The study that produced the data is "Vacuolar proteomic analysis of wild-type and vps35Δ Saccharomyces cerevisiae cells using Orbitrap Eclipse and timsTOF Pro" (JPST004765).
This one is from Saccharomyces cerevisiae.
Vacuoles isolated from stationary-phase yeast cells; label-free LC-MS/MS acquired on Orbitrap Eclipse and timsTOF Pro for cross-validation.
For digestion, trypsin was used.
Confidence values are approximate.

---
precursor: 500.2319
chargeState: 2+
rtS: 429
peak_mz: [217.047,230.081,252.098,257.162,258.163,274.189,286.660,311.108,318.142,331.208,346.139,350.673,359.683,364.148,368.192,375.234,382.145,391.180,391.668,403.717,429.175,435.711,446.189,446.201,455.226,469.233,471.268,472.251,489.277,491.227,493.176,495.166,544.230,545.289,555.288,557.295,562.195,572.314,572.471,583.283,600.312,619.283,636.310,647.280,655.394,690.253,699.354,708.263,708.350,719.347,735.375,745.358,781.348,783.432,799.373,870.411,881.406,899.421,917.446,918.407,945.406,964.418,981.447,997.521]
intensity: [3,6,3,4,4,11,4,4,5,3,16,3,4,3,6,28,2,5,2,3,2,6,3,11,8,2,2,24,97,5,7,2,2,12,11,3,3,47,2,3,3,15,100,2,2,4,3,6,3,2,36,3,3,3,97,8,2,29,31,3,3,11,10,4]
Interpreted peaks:
| m/z | ion |
|---|---|
| 274.189 | y2 |
| 375.234 | y3 |
| 489.277 | y4 |
| 636.310 | y5 |
| 799.373 | y6 |
| 870.411 | y7 |
| 435.711 | y7^2 |
| 364.148 | b3 |
| 257.162 | y2-17 |
| 471.268 | y4-18 |
| 472.251 | y4-17 |
| 572.314 | y5-64 |
| 619.283 | y5-17 |
| 735.375 | y6-64 |
| 391.180 | y6-18^2 |
| 346.139 | b3-18 |
| 493.176 | b4-18 |
| 708.263 | b6-18 |
| 491.227 | precursor-18^2 |
| 382.145 | internal AYM(ox) |
Match: EAYM(ox)NTVR [99%]
Modified residues: oxidation on M4
Chemical formula: C41H66N12O15S
Calculated monoisotopic mass: 998.4491 Da
Precursor mass error: +0.1 ppm
Matched intensity: 69%
Bond coverage: 6 of 7
Organism: Saccharomyces cerevisiae
Precursor neutral mass: 998.449 Da